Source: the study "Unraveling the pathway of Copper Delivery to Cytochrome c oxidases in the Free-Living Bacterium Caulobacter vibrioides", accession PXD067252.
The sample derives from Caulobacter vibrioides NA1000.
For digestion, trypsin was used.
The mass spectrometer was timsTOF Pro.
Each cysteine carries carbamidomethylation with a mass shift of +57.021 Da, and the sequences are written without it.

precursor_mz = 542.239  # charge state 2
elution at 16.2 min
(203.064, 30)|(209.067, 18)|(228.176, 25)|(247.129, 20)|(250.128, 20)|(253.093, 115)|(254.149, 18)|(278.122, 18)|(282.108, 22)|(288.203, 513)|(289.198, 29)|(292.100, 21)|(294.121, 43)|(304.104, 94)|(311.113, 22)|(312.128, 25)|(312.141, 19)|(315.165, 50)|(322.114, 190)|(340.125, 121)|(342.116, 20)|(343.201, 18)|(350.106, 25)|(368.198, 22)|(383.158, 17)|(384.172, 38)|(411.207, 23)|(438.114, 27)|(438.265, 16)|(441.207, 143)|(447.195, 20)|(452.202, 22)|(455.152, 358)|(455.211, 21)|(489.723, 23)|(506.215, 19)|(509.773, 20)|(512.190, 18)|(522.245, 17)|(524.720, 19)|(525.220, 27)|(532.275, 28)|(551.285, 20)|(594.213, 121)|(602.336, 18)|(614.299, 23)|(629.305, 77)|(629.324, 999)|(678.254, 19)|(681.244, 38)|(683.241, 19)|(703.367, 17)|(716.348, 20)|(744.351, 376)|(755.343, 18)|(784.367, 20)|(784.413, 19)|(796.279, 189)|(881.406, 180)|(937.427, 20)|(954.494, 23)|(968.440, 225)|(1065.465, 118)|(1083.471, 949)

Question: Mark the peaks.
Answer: b2 203.064, HD internal 253.093, y2 288.203, a3 312.128, y5++ 315.165, b3-H2O 322.114, b3 340.125, y7++ 441.207, b4 455.152, PEDL internal 455.211, y4 532.275, y5 629.324, b6 681.244, y6 744.351, b7 796.279, y7 881.406, y8 968.440, p 1083.471

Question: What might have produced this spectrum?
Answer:
1. DSHDPEDLR (confidence 99%)

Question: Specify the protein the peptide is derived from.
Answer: tRNA N6-adenosine threonylcarbamoyltransferase (tsaD, Q9ABZ9), residues 270 to 278.